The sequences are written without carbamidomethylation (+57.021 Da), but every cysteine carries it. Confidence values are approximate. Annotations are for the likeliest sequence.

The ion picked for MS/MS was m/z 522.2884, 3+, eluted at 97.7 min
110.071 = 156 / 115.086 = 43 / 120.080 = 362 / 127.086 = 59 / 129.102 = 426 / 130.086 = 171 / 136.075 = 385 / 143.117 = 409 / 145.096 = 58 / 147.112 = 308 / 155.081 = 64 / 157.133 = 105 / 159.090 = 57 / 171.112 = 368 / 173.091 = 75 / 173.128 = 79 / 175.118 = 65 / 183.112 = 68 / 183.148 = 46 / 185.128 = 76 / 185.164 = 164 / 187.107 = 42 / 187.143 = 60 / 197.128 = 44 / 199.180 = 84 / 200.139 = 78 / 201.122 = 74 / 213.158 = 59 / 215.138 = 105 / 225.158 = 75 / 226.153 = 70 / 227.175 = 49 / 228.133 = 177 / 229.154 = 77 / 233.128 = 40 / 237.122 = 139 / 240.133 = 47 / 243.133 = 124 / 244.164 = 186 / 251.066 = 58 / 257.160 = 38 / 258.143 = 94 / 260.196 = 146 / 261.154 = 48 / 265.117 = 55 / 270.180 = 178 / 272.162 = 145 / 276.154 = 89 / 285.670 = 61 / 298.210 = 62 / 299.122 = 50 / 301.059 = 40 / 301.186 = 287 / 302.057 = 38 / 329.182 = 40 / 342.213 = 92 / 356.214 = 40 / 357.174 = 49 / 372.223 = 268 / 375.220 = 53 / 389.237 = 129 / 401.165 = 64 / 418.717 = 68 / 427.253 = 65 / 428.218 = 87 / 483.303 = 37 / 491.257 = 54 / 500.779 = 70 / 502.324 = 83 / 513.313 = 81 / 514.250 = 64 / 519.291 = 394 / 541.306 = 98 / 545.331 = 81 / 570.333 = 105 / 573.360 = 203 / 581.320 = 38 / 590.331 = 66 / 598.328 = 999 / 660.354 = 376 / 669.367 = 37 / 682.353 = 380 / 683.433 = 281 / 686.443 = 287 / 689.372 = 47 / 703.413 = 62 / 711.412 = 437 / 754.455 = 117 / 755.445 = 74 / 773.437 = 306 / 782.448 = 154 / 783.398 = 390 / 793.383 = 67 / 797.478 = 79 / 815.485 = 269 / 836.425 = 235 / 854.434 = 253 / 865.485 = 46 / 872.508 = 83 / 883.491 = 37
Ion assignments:
* 147.112 = y1
* 244.164 = y2
* 301.186 = y3
* 372.223 = y4
* 519.291 = y5
* 682.353 = y6
* 783.398 = y7
* 854.434 = y8
* 541.306 = b5
* 598.328 = b6
* 711.412 = b7
* 356.214 = b7++
* 782.448 = b8
* 883.491 = b9
* 129.102 = y1-H2O
* 130.086 = y1-NH3
* 226.153 = y2-H2O
* 836.425 = y8-H2O
* 418.717 = y8-H2O++
* 865.485 = b9-H2O
* 513.313 = a5
* 570.333 = a6
* 754.455 = a8
* 127.086 = internal GP-CO
* 143.117 = internal GL-CO
* 145.096 = internal AT-CO
* 155.081 = internal GP
* 157.133 = internal LA-CO
* 171.112 = internal GL
* 173.091 = internal AT
* 185.128 = internal LA
* 228.133 = internal GLG
* 237.122 = internal TY-CO
* 265.117 = internal TY
* 270.180 = internal VGL
* 120.080 = immonium F
* 136.075 = immonium Y
What it could be:
- DRVGLGLATYFAGPK - very strong
PTMs: none; Chemical formula: C72H113N19O20; Explained intensity: 58%; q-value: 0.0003; Residues whose order the peaks leave open: D1-L5

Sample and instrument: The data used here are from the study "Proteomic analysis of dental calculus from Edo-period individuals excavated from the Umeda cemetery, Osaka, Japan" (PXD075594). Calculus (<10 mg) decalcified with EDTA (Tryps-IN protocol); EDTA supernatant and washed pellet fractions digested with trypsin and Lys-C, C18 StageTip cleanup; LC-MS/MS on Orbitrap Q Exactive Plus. The sample: organism: Homo sapiens; material: dental calculus (archaeological). Proteins were digested with trypsin. MS2 spectra: HCD, acquired on Q Exactive Plus.